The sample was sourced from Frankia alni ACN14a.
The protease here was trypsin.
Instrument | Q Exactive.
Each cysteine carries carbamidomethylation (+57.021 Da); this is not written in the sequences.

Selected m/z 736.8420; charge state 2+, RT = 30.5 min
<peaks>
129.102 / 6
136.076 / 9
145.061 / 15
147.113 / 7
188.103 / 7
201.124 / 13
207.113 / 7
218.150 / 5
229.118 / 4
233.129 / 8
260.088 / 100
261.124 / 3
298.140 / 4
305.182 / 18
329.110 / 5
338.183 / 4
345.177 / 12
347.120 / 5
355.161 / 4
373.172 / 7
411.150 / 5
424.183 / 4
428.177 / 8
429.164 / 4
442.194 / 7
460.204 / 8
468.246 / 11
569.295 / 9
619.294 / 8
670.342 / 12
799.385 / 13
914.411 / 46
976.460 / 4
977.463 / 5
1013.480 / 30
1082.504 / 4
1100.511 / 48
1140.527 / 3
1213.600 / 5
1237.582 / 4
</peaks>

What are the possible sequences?
SGDLSVDETTYSAK
Probability: 99%
Other candidates: none close

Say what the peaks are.
129.102 = y1-H2O, 136.076 = Y immonium, 145.061 = b2, 147.113 = y1, 201.124 = y2-NH3, 218.150 = y2, 229.118 = int DL, 260.088 = b3, 305.182 = y3, 345.177 = a4, 355.161 = b4-H2O, 373.172 = b4, 442.194 = b5-H2O, 460.204 = b5, 468.246 = y4, 569.295 = y5, 670.342 = y6, 799.385 = y7, 914.411 = y8, 1013.480 = y9, 1082.504 = y10-H2O, 1100.511 = y10, 1213.600 = y11

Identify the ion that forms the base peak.
m/z 260.088 is identified as b3, representing the first 3 residues (SGD), charge 1+.

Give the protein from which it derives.
Transcriptional regulatory protein glnR (FRAAL0936, Q0RS63), residues 125 to 138.

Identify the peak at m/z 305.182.
m/z 305.182 is labelled y3, which refers to the last 3 residues (SAK), charge 1+.